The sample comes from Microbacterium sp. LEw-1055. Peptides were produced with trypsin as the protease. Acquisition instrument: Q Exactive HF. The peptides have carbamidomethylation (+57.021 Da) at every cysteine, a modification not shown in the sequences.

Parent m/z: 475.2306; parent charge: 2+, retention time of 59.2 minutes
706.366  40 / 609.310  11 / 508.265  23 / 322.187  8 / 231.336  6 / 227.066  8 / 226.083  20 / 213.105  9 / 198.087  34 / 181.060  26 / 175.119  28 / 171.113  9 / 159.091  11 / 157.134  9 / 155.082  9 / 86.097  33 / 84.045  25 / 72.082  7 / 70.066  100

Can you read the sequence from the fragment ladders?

Converting the precursor at m/z 475.2306 (2+) to neutral mass gives 948.447 Da.

y series, read from the C-terminus, beginning at water plus a proton (19.018):
y1 175.119: +156.101 = R
y2 322.187: +147.068 = F
y3 508.265: +186.078 = W
y4 609.310: +101.045 = T
y5 706.366: +97.056 = P
From the last y ion up to MH+: 243.09 = a gap, perhaps D + Q, or E + N, or G + W

These steps get as far as <gap 243.09>PTWFR, leaving the gaps open.

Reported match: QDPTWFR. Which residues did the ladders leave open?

QD weighs 243.086, for the gap of 243.09.
Whole peptide: calculated 948.445 Da, measured 948.447.

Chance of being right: 99%
Marked peaks:
- 70.07: imm P
- 84.05: imm Q-NH3
- 159.09: imm W
- 175.12: y1
- 226.08: b2-H2O
- 227.07: b2-NH3
- 322.19: y2
- 508.27: y3
- 609.31: y4
- 706.37: y5